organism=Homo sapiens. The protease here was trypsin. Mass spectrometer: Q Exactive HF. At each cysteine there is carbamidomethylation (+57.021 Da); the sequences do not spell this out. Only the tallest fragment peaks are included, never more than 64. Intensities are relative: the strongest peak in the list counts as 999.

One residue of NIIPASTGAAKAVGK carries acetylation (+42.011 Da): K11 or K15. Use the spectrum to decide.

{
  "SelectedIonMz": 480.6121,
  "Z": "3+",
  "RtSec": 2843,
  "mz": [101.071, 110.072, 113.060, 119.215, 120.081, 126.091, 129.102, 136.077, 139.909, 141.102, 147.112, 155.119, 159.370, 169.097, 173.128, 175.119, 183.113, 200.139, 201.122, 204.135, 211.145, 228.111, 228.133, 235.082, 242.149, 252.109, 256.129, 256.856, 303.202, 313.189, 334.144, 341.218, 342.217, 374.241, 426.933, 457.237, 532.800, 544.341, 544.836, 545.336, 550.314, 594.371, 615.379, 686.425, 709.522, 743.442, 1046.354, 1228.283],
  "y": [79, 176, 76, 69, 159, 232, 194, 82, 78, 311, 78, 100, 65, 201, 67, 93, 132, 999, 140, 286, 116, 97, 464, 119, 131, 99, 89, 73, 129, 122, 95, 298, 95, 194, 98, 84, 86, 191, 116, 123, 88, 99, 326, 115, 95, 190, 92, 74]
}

Evidence: y2 at 204.135, y3 at 303.202 and y4 at 374.241. Fits K11. Does not fit K15. The site is K11: NIIPASTGAAK(+42.01)AVGK.

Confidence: 0.99
Fragment assignments:
imm K(ac)-NH3: 126.09
y1-H2O: 129.10
internal-PA-CO: 141.10
y1: 147.11
internal-PA: 169.10
a2: 200.14
y2: 204.14
internal-IP: 211.15
b2: 228.13
internal-AK(+42.01): 242.15
internal-PAS: 256.13
y3: 303.20
internal-AAK(+42.01): 313.19
b3: 341.22
y4: 374.24
y5: 544.34
y12++: 550.31
y6: 615.38
y7: 686.43
y8: 743.44